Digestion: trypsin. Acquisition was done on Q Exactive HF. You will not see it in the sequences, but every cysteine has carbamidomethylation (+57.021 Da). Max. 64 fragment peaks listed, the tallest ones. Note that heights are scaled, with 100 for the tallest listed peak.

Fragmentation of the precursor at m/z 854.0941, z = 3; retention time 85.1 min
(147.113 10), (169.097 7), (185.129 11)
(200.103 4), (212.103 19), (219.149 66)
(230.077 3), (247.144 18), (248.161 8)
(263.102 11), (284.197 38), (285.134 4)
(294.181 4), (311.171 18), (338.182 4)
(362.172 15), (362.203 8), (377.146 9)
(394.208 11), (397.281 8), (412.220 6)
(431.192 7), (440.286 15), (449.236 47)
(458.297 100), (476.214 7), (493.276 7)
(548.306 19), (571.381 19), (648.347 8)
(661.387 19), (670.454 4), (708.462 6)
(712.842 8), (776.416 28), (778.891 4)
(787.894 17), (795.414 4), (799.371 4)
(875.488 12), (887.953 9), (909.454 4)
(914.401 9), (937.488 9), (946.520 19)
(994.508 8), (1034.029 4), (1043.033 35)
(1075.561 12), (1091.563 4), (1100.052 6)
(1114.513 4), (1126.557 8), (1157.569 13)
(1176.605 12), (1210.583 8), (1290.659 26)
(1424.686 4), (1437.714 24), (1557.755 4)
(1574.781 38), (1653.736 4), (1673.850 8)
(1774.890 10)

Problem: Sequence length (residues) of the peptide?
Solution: Residue count: 23.

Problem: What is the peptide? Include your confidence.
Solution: VFDNPNVTVHFNTEAVDLVSNTK
Confidence: 99%

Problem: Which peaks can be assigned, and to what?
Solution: 147.11 (y1) | 212.10 (int. NP) | 219.15 (a2) | 230.08 (int. DN) | 247.14 (b2) | 248.16 (y2) | 263.10 (int. FD) | 285.13 (int. HF) | 311.17 (int. PNV) | 338.18 (int. TVH) | 362.17 (b3) | 362.20 (y3) | 377.15 (int. FDN) | 412.22 (int. PNVT) | 449.24 (y4) | 476.21 (b4) | 548.31 (y5) | 648.35 (int. PNVTVH) | 661.39 (y6) | 776.42 (y7) | 778.89 (y14-H2O 2+) | 787.89 (y14 2+) | 799.37 (b14-NH3 2+) | 875.49 (y8) | 887.95 (y16 2+) | 937.49 (y17 2+) | 946.52 (y9) | 994.51 (y18 2+) | 1034.03 (y19-H2O 2+) | 1043.03 (y19 2+) | 1075.56 (y10) | 1157.57 (y21 2+) | 1176.61 (y11) | 1290.66 (y12) | 1437.71 (y13) | 1557.76 (y14-NH3) | 1574.78 (y14) | 1673.85 (y15) | 1774.89 (y16)